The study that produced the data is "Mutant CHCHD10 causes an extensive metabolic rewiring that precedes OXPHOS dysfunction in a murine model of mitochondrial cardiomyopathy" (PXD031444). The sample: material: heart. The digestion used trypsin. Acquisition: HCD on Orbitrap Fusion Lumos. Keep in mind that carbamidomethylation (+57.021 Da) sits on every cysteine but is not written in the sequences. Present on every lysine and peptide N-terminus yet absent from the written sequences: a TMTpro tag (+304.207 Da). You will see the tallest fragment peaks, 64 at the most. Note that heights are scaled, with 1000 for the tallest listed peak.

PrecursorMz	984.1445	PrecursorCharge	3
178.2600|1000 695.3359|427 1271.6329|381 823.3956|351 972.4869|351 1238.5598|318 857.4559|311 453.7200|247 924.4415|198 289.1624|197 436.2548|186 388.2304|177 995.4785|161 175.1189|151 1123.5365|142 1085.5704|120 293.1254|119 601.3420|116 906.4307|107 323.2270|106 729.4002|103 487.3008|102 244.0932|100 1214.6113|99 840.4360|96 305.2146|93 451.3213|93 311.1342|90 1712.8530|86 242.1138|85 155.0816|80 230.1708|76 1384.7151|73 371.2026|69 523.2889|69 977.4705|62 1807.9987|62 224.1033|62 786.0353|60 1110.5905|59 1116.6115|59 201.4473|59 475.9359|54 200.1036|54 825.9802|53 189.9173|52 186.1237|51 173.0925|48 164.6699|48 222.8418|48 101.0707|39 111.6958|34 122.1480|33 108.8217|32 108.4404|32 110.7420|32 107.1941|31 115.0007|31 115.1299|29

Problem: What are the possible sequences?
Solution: MSGDQTAQDPGSSLGELDQQNVVNR
Certainty: firm
Competing matches: nothing close

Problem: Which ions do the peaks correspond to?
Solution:
mz,ion
175.1189,y(1)
289.1624,y(2)
388.2304,y(3)
487.3008,y(4)
601.3420,y(5)
729.4002,y(6)
857.4559,y(7)
972.4869,y(8)
1085.5704,y(9)
1214.6113,y(10)
1271.6329,y(11)
1384.7151,y(12)
1712.8530,y(16)
436.2548,b(1)
523.2889,b(2)
695.3359,b(4)
823.3956,b(5)
924.4415,b(6)
995.4785,b(7)
1123.5365,b(8)
1238.5598,b(9)
371.2026,y(3)-NH3
840.4360,y(7)-NH3
906.4307,b(6)-H2O
977.4705,b(7)-H2O
155.0816,int(PG)
173.0925,int(TA)
200.1036,int(AQ)
224.1033,int(PGS-H2O)
242.1138,int(PGS)
244.0932,int(DQ)
101.0707,Imm-Q
305.2146,whole tag

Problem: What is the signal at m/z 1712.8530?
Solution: The ion at m/z 1712.8530 is y(16), corresponding to the last 16 residues (PGSSLGELDQQNVVNR), charge 1+.

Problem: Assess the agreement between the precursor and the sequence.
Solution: Using the theoretical m/z of 984.1426, one obtains an error of +2.0 ppm.